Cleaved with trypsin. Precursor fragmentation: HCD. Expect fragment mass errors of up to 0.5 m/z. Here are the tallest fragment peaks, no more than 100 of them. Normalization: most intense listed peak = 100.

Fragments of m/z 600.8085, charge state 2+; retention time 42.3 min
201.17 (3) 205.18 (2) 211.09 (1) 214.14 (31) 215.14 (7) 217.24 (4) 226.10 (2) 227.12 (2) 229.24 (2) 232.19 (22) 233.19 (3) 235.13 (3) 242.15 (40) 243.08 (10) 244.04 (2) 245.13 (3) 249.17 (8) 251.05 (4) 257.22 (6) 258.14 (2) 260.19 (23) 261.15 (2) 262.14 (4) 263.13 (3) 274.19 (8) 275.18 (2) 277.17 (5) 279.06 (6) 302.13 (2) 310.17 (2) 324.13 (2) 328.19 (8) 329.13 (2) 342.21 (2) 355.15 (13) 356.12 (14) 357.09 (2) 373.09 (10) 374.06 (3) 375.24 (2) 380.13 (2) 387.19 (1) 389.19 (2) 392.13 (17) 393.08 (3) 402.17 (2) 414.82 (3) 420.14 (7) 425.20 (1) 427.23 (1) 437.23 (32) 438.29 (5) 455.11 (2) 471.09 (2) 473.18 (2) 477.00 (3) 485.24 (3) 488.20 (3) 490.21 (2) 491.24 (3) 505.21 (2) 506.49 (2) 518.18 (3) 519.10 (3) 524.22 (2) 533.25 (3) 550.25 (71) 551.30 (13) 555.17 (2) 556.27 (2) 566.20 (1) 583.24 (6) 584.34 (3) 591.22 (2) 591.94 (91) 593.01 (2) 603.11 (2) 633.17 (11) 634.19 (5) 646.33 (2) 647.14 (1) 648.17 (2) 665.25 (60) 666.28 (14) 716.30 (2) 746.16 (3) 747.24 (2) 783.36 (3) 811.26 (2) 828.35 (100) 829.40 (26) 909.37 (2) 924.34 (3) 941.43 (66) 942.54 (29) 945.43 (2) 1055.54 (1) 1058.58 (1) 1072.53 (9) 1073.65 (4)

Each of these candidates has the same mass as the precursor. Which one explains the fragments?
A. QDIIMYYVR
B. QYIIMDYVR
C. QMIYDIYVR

C. How many b and y ions does each candidate match? 5 for A, 7 for B and 11 for C.

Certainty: 99%
Annotation: a2+ (232.19); b2-H2O+ (242.15); b2+ (260.19); y2+ (274.19); b3-H2O+ (355.15); b3-NH3+ (356.12); b3-NH3+ iso1 (357.09); b3+ (373.09); b3+ iso1 (374.06); y3-NH3+ (420.14); y3+ (437.23); y3+ iso1 (438.29); b4-H2O+ (518.18); y4-NH3+ (533.25); y4+ (550.25); y4+ iso1 (551.30); precursor-H2O++ (591.94); b5-H2O+ (633.17); y5-NH3+ (648.17); y5+ (665.25); y5+ iso1 (666.28); y6+ (828.35); y6+ iso1 (829.40); b7-H2O+ (909.37); y7-NH3+ (924.34); y7+ (941.43); y7+ iso1 (942.54); y8+ (1072.53); y8+ iso1 (1073.65)